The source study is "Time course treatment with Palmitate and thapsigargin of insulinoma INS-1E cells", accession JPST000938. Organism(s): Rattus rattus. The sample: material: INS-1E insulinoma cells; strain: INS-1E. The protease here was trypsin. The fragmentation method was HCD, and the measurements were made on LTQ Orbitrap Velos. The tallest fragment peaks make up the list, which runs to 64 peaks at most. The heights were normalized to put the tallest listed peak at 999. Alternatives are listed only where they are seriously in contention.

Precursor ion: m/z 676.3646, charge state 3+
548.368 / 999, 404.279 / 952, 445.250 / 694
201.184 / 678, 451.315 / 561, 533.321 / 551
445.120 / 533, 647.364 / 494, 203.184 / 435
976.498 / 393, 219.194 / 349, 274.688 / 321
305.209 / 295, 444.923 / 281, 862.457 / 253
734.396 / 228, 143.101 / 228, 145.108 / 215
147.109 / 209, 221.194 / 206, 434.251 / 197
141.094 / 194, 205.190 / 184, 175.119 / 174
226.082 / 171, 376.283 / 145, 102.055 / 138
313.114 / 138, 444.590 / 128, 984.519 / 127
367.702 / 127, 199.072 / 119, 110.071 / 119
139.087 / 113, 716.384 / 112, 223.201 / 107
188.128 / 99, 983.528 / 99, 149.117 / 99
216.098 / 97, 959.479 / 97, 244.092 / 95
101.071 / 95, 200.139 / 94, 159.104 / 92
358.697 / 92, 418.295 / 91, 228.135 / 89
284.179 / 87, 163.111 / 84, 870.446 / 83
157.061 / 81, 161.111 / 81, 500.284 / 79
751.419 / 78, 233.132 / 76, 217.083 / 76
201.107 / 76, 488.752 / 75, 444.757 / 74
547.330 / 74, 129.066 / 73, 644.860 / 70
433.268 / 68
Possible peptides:
1. [iTRAQ8plex]-VENSQNLSSSEPK[iTRAQ8plex] - almost certain
Modified residues: an iTRAQ 8-plex tag on the N-terminus and an iTRAQ 8-plex tag on K13
Monoisotopic mass: 2026.0792 Da
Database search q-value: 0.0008
Order not shown by the fragments: L7-E11
Assignments:
451.315 → y(1)
548.368 → y(2)
274.688 → y(2)^2+
404.279 → b(1)
533.321 → b(2)
647.364 → b(3)
734.396 → b(4)
862.457 → b(5)
976.498 → b(6)
716.384 → b(4)-H2O
376.283 → a(1)
101.071 → Q immonium
102.055 → E immonium
305.209 → whole tag